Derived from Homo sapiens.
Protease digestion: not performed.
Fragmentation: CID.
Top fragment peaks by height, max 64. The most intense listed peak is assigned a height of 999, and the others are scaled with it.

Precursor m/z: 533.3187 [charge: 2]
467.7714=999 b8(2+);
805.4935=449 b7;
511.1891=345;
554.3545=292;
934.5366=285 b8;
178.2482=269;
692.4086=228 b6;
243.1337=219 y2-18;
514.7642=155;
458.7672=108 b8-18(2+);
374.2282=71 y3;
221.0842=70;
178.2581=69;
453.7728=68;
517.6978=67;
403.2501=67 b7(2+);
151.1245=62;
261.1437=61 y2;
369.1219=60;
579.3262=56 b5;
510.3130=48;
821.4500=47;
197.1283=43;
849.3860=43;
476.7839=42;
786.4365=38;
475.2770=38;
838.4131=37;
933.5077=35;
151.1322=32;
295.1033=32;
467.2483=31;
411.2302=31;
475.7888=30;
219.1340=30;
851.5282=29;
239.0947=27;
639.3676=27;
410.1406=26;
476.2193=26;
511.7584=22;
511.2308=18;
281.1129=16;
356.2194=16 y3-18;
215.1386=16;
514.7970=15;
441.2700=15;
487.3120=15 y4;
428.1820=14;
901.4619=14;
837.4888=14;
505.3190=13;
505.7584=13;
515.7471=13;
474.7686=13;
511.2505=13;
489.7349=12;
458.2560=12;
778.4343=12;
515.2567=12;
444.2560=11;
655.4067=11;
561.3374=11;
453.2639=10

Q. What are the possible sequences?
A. RPPEVILEL
Match probability: 99%

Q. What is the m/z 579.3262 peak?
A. The signal at m/z 579.3262 is annotated b5: the first 5 residues (RPPEV), charge 1+.